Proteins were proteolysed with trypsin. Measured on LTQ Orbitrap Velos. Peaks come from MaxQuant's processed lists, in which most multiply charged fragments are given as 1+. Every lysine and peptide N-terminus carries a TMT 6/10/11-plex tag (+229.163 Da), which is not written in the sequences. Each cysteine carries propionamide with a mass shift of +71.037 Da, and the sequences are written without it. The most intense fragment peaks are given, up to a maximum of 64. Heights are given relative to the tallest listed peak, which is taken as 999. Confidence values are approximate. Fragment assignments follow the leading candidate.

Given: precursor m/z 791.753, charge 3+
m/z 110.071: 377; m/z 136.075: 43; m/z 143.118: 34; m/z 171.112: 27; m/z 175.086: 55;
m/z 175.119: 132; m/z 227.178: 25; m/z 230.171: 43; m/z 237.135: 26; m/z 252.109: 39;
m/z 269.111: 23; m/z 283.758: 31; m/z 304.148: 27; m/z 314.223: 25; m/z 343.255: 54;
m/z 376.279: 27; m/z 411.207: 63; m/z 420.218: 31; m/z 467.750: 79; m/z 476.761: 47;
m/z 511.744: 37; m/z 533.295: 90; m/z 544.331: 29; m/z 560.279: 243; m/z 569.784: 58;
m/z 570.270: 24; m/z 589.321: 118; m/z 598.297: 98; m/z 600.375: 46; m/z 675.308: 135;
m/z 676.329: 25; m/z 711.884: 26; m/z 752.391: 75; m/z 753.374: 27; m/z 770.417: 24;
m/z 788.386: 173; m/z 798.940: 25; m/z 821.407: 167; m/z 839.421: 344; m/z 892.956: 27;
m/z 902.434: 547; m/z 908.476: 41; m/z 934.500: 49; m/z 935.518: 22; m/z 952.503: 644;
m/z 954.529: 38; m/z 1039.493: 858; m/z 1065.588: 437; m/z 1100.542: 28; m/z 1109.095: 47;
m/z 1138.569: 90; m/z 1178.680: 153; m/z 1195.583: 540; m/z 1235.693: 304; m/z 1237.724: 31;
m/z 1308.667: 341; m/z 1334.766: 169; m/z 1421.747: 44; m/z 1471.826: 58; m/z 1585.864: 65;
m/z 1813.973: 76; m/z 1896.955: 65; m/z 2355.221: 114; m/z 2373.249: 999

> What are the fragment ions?
2373.249	precursor
1039.493	y8
952.503	b6
902.434	y7
1195.583	y10
1065.588	b7
110.071	immonium H
839.421	b5
1308.667	y11
1235.693	b9
560.279	y4
788.386	y6
1334.766	b10
821.407	b5-H2O
1178.680	b8
675.308	y5
175.119	y1
589.321	b3
598.297	y10++
1138.569	y9
1813.973	b14
752.391	b4
1585.864	b12
1471.826	b11
569.784	y9++
343.255	b1
934.500	b6-H2O
1421.747	y12
230.171	intact tag
136.075	immonium Y
252.109	internal-HN
143.118	internal-LG-CO
171.112	internal-LG
237.135	internal-VH

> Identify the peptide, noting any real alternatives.
IMDYSLLLGVHNIDQQER (high)

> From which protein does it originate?
Phosphatidylinositol 4-phosphate 5-kinase type-1 gamma (Pip5k1c, O70161), residues 314 to 331.

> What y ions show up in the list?
y1, y4, y5, y6, y7, y8, y9, y10, y11 and y12.

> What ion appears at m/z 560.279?
The signal at m/z 560.279 is annotated y4: the last 4 residues (QQER), charge 1+.